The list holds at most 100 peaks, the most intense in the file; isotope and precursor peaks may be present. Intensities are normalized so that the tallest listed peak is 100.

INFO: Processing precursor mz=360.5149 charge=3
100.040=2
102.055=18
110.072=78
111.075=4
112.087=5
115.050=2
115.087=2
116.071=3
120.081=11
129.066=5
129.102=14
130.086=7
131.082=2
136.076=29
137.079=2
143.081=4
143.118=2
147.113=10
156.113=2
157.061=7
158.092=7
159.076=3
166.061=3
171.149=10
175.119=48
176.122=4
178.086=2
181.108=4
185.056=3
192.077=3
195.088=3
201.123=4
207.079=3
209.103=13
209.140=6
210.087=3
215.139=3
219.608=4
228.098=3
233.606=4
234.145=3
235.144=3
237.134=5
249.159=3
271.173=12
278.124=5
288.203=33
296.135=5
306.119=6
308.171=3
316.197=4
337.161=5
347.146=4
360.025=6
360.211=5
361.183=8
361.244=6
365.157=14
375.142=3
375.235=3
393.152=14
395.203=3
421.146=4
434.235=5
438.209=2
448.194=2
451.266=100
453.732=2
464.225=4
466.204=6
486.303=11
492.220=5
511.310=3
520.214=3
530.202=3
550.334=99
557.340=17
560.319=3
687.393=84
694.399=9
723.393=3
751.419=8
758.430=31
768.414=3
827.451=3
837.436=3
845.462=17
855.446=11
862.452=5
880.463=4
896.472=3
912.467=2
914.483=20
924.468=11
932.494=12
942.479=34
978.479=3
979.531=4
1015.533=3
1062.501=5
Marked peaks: 175.119 y1 +R | 288.203 y2 +L | 451.266 y3 +Y | 550.334 y4 +V | 687.393 y5 +H | 758.430 y6 +A | 845.462 y7 +S | 932.494 y8 +S | 530.202 b5 | 158.092 y1-NH3 | 271.173 y2-NH3 | 434.235 y3-NH3 | 827.451 y7-H2O | 914.483 y8-H2O | 466.204 b5-CH4SO | 207.079 a2 | 131.082 internal SA-CO | 159.076 internal SA | 181.108 internal AH-CO | 209.103 internal AH | 209.140 internal HV-CO | 237.134 internal HV | 278.124 internal SAH-H2O | 296.135 internal SAH | 308.171 internal AHV | 395.203 internal SAHV | 110.072 immonium H | 112.087 immonium R-NH3 | 136.076 immonium Y | 111.075 immonium H 13C | 137.079 immonium Y 13C | 176.122 y1 13C
Sequence: M(+15.99)SSAHVYLR
Assignment confidence: 99%
Modifications: oxidation on M1
Bonds covered: 8 of 8
Protein match: Coiled-coil domain-containing protein 25 (LOC104231378, A0A1U7WVN4)
Position in protein: 44-52
Measured neutral mass: 1078.523 Da
Stretches of unproven order: none

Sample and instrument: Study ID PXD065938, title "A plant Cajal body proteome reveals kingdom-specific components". The material is from Nicotiana benthamiana. Sample conditions: material: leaf; extract: streptavidin-enriched biotinylated proteins; treatment: biotin labelling; method: Q Exactive HF, top7; pooled peak list. The peptides come from proteins digested with trypsin. The peak lists were processed by MaxQuant, which moves fragments of known charge to their 1+ m/z.